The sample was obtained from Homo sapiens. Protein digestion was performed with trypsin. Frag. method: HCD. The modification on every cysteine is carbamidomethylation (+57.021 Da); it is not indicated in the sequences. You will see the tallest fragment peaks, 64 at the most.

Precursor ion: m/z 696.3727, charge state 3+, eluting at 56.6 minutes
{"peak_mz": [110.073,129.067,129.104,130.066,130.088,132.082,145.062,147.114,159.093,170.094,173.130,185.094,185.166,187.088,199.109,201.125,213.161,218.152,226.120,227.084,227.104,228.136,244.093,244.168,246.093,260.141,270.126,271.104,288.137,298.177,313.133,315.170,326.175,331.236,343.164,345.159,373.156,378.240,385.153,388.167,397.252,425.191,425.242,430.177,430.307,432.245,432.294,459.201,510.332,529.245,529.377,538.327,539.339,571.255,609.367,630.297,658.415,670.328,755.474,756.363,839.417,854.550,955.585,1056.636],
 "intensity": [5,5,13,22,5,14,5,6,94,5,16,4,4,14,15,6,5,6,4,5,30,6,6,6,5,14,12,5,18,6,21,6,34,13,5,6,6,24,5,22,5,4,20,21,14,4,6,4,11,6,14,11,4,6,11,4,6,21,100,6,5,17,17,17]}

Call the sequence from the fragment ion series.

Given a precursor m/z of 696.3727 and a charge of 3+, the neutral mass equals 2086.096 Da.

The y ladder begins at 19.018 (water plus a proton) and is read from the C-terminus:
y1 147.114: +128.096 = K
y2 218.152: +71.038 = A
y3 331.236: +113.084 = L/I
y4 430.307: +99.071 = V
y5 529.377: +99.070 = V
y6 658.415: +129.038 = E
y7 755.474: +97.059 = P
y8 854.550: +99.076 = V
y9 955.585: +101.035 = T
y10 1056.636: +101.051 = T
MH+ minus the last y ion: 1030.47 = an unread stretch

We read the b series from the N-terminus, starting from a proton (1.007):
b? 145.062: +144.055 = a gap (could be G + S, in either order)
b? 388.167: +243.105 = a gap (could be D + K, or D + Q, or E + N, or G + W, in either order)
b? 459.201: +71.034 = A

From b 459.201, y 1056.636 and the neutral mass: 572.27 = an unread stretch

These steps get as far as [gap 144.055][gap 243.105]A[gap 572.27]TTVPEVVLAK, leaving the gaps open. Leu and Ile weigh the same, so both are written L.

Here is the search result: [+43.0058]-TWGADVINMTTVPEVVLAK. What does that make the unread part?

144.055: [+43.0058]-T, 144.053 by calculation
243.105: WG, 243.101 by calculation
572.27: DVINM, 572.263 by calculation
The whole peptide comes to 2086.077 Da, against 2086.096 measured.

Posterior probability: 0.99
Peak labels:
129.067  GA internal
129.104  y1-H2O
130.088  y1-NH3
145.062  b1
147.114  y1
159.093  Imm-W
185.166  VI-CO internal
199.109  PE-CO internal
201.125  y2-NH3
213.161  VI internal
218.152  y2
227.104  PE internal
228.136  IN internal
244.093  GAD internal
246.093  NM internal
298.177  TVP internal
313.133  b2-H2O
326.175  VPE internal
331.236  y3
343.164  GADV internal
378.240  y7++
388.167  b3
425.242  VPEV internal
430.177  WGAD internal
430.307  y4
459.201  b4
529.377  y5
538.327  PEVVL internal
609.367  PEVVLA internal
658.415  y6
755.474  y7
854.550  y8
955.585  y9
1056.636  y10